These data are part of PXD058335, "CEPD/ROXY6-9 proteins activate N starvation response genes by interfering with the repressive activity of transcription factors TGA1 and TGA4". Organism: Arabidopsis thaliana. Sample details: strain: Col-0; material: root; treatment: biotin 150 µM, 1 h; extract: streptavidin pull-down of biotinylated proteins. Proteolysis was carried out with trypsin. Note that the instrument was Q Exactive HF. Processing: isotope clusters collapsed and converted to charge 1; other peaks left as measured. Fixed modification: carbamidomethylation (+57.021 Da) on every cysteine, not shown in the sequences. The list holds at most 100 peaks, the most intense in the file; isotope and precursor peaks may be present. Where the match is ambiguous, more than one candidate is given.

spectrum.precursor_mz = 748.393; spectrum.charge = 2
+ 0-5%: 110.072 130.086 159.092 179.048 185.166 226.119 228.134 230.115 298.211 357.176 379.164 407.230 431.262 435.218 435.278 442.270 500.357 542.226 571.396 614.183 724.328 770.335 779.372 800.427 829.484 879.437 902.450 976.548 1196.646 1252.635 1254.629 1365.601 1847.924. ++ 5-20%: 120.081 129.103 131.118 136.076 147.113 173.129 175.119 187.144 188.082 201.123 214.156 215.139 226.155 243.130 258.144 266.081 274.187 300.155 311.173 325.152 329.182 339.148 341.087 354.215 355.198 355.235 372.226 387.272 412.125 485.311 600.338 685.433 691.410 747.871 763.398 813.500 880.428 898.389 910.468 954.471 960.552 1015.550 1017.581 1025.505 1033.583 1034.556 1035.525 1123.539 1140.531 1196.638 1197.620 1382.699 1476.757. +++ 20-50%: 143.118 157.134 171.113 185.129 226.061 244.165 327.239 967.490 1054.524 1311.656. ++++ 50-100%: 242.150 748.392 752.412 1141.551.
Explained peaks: -
Matches: not identified